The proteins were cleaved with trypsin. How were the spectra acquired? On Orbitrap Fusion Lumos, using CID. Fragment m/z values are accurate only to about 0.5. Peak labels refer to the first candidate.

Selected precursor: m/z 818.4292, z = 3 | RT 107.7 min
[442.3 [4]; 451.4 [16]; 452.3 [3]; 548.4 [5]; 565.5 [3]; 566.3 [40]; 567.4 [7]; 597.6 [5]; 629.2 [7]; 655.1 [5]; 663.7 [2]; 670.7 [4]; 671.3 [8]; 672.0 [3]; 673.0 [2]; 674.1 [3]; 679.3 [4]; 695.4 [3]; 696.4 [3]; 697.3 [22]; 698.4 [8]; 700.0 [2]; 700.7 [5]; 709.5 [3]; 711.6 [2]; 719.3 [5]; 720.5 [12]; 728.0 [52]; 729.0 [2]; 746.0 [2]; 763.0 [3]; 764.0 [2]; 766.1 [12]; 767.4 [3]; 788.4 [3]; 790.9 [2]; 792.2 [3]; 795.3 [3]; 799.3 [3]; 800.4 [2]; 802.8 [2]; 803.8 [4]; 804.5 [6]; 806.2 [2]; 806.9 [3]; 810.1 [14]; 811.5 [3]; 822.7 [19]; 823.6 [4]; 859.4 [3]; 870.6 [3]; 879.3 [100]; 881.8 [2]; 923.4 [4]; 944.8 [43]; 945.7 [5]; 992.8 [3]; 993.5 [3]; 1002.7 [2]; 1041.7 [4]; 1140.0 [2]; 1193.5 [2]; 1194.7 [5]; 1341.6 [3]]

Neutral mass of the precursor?
2452.266 Da, found by subtracting 1.00728 from the m/z and multiplying the difference by 3.

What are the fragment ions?
- y1, 451.4
- y1 iso1, 452.3
- y2-18, 548.4
- y2, 566.3
- y2 iso1, 567.4
- y3 or b4, 697.3
- b11^2, 766.1
- b12^2, 822.7
- y12^2 or b13^2, 879.3
- y5, 923.4
- b14^2, 944.8

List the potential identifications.
  [TMTpro]-SGTFC[Carbamidomethyl]LADTC[Carbamidomethyl]LLLMDK[TMTpro] (prob. 99%)

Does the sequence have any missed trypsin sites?
There are none.